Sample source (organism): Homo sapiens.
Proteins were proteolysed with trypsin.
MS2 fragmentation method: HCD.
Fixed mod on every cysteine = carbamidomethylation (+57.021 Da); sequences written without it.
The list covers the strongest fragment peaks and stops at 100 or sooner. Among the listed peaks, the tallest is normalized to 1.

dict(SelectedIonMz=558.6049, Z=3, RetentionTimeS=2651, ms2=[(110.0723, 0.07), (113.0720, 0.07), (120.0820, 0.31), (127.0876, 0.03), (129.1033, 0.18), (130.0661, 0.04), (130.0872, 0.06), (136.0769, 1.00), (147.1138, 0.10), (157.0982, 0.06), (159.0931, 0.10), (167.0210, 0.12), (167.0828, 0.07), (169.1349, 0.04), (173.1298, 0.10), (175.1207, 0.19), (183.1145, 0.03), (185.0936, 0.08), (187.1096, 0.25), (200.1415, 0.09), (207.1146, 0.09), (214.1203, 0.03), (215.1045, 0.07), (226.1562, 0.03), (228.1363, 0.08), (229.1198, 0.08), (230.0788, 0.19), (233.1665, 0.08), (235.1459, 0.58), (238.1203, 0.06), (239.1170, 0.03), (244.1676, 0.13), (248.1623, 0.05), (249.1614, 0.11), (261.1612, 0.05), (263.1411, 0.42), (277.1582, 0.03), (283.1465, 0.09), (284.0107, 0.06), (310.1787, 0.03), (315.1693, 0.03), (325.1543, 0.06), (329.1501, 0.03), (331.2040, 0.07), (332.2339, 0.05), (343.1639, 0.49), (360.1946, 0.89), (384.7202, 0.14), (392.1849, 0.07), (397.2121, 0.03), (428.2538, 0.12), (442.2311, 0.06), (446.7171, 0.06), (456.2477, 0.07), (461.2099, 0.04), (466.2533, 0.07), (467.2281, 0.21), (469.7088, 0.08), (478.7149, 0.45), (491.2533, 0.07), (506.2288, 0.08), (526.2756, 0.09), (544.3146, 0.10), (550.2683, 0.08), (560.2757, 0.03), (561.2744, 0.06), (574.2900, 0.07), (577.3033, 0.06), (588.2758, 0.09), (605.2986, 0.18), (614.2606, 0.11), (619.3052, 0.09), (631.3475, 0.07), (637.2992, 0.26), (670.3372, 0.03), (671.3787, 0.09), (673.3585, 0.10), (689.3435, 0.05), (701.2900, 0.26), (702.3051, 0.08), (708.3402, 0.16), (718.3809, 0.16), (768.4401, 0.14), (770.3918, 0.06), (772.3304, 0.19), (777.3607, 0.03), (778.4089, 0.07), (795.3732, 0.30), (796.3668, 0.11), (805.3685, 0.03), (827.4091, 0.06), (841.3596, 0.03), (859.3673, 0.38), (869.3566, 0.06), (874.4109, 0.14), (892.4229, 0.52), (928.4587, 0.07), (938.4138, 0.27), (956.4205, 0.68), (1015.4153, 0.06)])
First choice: VYLDNLPSASM[+15.9949]YER 0.99
Modified residues: oxidation on M11
Formula: C73H112N18O25S
Theoretical neutral mass: 1672.7767 Da
Intensity explained: 54%
Protein match: Peptidylprolyl isomerase domain and WD repeat-containing protein 1 (PPWD1, Q96BP3)
Position in protein: 72-85
Observed mass: 1672.793 Da
Fragment assignments: 136.0769 = Y immonium; 956.4205 = y8; 235.1459 = a2; 892.4229 = y8-64; 343.1639 = LDN internal; 478.7149 = y8^2; 263.1411 = b2; 859.3673 = y7; 795.3732 = y7-64; 938.4138 = y8-18; 637.2992 = y5-64; 701.2900 = y5; 467.2281 = y3; 772.3304 = y6; 175.1207 = y1; 605.2986 = b5; 708.3402 = y6-64; 718.3809 = b6; 614.2606 = y4; 588.2758 = b5-17; 469.7088 = y8-18^2; 506.2288 = YLDN internal; 550.2683 = y4-64; 456.2477 = LDNL internal; 392.1849 = YLD internal; 491.2533 = b4; 577.3033 = a5; 446.7171 = y8-64^2; 841.3596 = y7-18